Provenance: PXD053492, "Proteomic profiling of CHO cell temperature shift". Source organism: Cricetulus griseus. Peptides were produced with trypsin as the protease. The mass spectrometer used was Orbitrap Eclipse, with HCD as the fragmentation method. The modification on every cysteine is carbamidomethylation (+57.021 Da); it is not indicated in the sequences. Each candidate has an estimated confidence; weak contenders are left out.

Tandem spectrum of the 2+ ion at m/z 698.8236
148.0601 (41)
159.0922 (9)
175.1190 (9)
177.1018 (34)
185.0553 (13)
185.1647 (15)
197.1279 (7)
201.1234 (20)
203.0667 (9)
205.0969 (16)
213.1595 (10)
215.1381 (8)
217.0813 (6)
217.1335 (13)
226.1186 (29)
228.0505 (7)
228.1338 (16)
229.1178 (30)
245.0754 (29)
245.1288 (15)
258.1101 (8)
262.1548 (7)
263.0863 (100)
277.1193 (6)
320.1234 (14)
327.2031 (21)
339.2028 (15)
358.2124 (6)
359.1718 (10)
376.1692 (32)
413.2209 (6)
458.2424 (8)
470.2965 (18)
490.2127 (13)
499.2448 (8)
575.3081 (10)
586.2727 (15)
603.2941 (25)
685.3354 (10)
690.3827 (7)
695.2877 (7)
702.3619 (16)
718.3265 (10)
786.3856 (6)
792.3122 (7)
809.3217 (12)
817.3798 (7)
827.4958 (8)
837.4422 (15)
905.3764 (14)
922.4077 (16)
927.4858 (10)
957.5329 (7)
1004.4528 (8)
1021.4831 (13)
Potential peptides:
  GFDPFMNLVIDE | confident, 99%
Modified residues: none | Calculated mass: 1395.6381 Da | Precursor mass error: -3.9 ppm | Matched intensity: 67% | Bond coverage: 8 of 11 | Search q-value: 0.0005 | Precursor neutral mass: 1395.633 Da | Cleavage: one end was not made by the enzyme | Residues whose order the peaks leave open: G1-F2, P4-M6
Peak identities: y1 148.0601 | a2 177.1018 | internal-LV-CO 185.1647 | internal-ID-CO 201.1234 | b2 205.0969 | internal-LV 213.1595 | internal-PF-CO 217.1335 | internal-NL 228.1338 | internal-ID 229.1178 | y2-H2O 245.0754 | internal-PF 245.1288 | y2 263.0863 | b3 320.1234 | internal-NLV 327.2031 | internal-MNL 359.1718 | y3 376.1692 | internal-MNLV 458.2424 | internal-PFMN 490.2127 | internal-PFMNL 603.2941 | y6-NH3 685.3354 | b6 695.2877 | y6 702.3619 | b7 809.3217 | b8-NH3 905.3764 | b8 922.4077 | b9-NH3 1004.4528 | b9 1021.4831